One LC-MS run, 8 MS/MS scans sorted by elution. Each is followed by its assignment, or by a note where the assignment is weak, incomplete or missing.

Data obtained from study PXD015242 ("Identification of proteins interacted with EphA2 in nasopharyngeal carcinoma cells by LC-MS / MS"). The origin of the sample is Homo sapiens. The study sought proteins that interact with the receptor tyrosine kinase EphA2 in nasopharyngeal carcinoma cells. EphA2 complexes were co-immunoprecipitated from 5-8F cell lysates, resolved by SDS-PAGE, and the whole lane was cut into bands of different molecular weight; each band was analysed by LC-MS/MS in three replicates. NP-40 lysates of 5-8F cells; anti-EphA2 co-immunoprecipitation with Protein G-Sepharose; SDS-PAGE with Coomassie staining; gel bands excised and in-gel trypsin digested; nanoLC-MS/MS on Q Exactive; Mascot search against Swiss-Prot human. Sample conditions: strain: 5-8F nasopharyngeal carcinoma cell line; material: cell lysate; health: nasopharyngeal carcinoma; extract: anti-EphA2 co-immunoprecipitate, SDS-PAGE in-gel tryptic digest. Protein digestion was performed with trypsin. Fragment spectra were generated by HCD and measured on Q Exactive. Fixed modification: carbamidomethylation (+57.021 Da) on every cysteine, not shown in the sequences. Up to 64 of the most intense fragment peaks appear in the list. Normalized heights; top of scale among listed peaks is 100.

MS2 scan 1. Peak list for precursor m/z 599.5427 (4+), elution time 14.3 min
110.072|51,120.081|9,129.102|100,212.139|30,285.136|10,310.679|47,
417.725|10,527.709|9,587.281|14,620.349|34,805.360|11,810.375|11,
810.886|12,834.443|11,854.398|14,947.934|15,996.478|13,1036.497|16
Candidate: M(ox)KKPSTSGQNFHSDVDYRGPK (probable)
Bond coverage: 7 of 20; Neutral mass: 2394.142 Da
Ions assigned: 110.072 -> imm(H), 120.081 -> imm(F), 129.102 -> y1-H2O, 212.139 -> b2-CH4SO, 285.136 -> FH internal, 310.679 -> y5^2, 417.725 -> y7^2, 587.281 -> y10^2, 620.349 -> y5, 810.375 -> y14^2, 834.443 -> y7, 947.934 -> y17^2, 996.478 -> y18^2, 1036.497 -> y9

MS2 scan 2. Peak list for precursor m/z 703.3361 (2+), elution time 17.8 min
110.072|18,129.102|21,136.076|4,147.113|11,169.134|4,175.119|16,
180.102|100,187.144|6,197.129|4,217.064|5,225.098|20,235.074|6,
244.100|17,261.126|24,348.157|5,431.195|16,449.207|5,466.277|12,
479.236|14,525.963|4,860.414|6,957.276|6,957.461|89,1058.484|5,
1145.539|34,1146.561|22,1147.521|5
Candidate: IM(ox)STPGGEEAIER (probable)
Bond coverage: 5 of 12; Neutral mass: 1404.658 Da
Ions assigned: 175.119 -> y1, 197.129 -> b2-CH4SO, 217.064 -> M(ox)S-H2O internal, 235.074 -> M(ox)S internal, 261.126 -> b2, 348.157 -> b3, 431.195 -> b4-H2O, 449.207 -> b4, 479.236 -> y9^2, 860.414 -> y8, 957.461 -> y9, 1145.539 -> y11

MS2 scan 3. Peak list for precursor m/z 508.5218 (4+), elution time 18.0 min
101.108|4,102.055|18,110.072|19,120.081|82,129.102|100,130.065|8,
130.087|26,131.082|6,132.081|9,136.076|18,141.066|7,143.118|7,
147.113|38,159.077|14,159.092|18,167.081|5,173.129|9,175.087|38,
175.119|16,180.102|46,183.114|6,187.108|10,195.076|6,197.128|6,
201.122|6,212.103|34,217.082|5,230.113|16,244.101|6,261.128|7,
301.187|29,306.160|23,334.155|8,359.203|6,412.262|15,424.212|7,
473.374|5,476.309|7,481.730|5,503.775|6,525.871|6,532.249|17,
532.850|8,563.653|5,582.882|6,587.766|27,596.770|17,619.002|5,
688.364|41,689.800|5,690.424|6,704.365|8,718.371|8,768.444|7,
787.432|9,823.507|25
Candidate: LM(ox)EDM(ox)DTVIKPRPQVVK (probable)
Bond coverage: 7 of 16; Neutral mass: 2030.058 Da
Ions assigned: 101.108 -> imm(K), 102.055 -> imm(E), 129.102 -> y1-H2O, 130.087 -> y1-NH3, 147.113 -> y1, 173.129 -> y3^2, 197.128 -> b2-CH4SO, 261.128 -> b2, 412.262 -> y7^2, 476.309 -> y8^2, 532.850 -> y9^2, 690.424 -> y12^2

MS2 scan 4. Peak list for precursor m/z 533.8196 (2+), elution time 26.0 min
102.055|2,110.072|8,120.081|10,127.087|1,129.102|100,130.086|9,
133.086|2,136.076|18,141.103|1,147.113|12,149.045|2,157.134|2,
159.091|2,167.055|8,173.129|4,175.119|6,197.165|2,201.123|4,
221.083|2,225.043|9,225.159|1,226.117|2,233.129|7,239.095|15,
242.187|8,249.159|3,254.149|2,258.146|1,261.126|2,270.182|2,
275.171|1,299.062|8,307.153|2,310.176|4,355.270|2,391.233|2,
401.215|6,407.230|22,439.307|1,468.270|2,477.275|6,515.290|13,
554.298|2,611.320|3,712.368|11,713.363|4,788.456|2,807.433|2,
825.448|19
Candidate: LKLTGFPYK (confident)
Bond coverage: 8 of 8; Neutral mass: 1065.625 Da
Ions assigned: 120.081 -> imm(F), 129.102 -> y1-H2O, 130.086 -> y1-NH3, 136.076 -> imm(Y), 147.113 -> y1, 225.159 -> b2-NH3, 242.187 -> b2, 310.176 -> y2, 355.270 -> b3, 407.230 -> y3, 468.270 -> y8-H2O^2, 477.275 -> y8^2, 554.298 -> y4, 611.320 -> y5, 712.368 -> y6, 807.433 -> y7-H2O, 825.448 -> y7

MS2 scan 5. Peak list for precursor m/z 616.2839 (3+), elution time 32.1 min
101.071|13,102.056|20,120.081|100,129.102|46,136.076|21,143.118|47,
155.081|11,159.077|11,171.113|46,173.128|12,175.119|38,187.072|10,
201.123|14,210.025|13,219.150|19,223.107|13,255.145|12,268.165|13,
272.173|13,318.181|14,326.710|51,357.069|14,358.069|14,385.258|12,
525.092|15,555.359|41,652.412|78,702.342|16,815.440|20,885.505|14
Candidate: SYTM(ox)M(ox)GFSEEPGIIPR (probable)
Bond coverage: 5 of 15; Neutral mass: 1845.830 Da
Ions assigned: 102.056 -> imm(E), 120.081 -> imm(F), 136.076 -> imm(Y), 143.118 -> GI-CO internal, 155.081 -> PG internal, 171.113 -> GI internal, 175.119 -> y1, 223.107 -> a2, 255.145 -> y2-NH3, 268.165 -> PGI internal, 272.173 -> y2, 326.710 -> y6^2, 385.258 -> y3, 555.359 -> y5, 652.412 -> y6

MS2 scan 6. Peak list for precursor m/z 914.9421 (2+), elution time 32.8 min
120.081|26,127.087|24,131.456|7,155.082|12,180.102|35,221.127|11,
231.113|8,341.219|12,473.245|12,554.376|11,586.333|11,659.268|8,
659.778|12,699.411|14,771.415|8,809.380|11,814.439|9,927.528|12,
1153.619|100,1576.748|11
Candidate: LM(ox)DNGEPELDIISNPR (probable)
Bond coverage: 6 of 15; Neutral mass: 1827.870 Da
Ions assigned: 473.245 -> y4, 586.333 -> y5, 699.411 -> y6, 814.439 -> y7, 927.528 -> y8, 1153.619 -> y10

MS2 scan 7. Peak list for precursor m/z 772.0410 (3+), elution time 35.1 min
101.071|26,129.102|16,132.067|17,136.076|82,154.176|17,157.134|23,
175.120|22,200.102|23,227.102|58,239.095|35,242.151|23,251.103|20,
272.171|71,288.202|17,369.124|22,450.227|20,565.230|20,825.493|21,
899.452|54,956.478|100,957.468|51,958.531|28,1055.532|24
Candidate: LSMDTPM(ox)PELQVGPQEQELR (possible); else LSM(ox)DTPMPELQVGPQEQELR (possible)
The doubt is over which residue is modified.
Neutral mass: 2313.101 Da
Ions assigned, assuming the first: 101.071 -> imm(Q), 175.120 -> y1, 288.202 -> y2, 450.227 -> y7^2, 899.452 -> y7, 956.478 -> y8, 1055.532 -> y9

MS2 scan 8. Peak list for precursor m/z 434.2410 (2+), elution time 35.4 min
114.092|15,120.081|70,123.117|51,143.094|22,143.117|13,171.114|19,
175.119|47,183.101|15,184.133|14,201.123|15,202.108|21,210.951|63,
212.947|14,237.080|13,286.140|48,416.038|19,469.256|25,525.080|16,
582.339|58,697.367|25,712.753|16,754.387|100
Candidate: LGDLFFR (confident)
Bond coverage: 5 of 6; Neutral mass: 866.467 Da
Ions assigned: 120.081 -> imm(F), 143.117 -> a2, 171.114 -> b2, 175.119 -> y1, 286.140 -> b3, 469.256 -> y3, 582.339 -> y4, 697.367 -> y5, 754.387 -> y6